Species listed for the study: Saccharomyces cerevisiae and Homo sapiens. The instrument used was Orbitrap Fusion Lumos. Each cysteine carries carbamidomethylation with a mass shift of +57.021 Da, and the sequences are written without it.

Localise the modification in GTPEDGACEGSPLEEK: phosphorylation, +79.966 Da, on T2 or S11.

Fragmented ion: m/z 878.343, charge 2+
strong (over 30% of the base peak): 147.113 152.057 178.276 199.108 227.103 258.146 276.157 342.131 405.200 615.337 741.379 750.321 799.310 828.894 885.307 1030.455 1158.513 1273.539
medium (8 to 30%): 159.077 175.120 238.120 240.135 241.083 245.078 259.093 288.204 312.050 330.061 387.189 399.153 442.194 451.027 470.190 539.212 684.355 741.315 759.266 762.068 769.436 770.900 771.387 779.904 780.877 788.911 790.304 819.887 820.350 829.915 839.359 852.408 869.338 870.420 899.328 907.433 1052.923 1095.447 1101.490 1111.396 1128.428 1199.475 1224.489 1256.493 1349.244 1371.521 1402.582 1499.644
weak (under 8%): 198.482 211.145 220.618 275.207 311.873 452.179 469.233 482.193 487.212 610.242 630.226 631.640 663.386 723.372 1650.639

Agreement with y14²⁺ at 799.310, y11 at 1256.493 and y12 at 1371.521 is found for S11 but not for T2. The modification is located at S11, i.e. GTPEDGACEGS[Phospho]PLEEK.

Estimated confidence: 99%
Assigned peaks: y14-H3PO4²⁺ 750.321; y5 615.337; y14²⁺ 799.310; internal-PED 342.131; y12-H3PO4 1273.539; internal-PE 227.103; internal-TP 199.108; y7-H3PO4 741.379; y11-H3PO4 1158.513; y9-H3PO4 1030.455; y3 405.200; y2-H2O 258.146; y1 147.113; y2 276.157; y12 1371.521; y11 1256.493; y9 1128.428; y3-H2O 387.189; y8-H3PO4 870.420; y7 839.359; y10-H3PO4 1101.490; internal-PEDG 399.153; internal-PEDGA 470.190; y13-H3PO4 1402.582; precursor-H2O²⁺ 869.338; y14-H2O²⁺ 790.304; b2 159.077; internal-ED 245.078; b6-H2O 539.212; y14-H3PO4 1499.644; y9-NH3 1111.396; y6-H3PO4 684.355; y10 1199.475; internal-EE-H2O 241.083; b3-H2O 238.120; internal-EE 259.093; b9-H2O 899.328; internal-PEDGAC 630.226; internal-PLEE 469.233; b5-H2O 482.193; internal-PL 211.145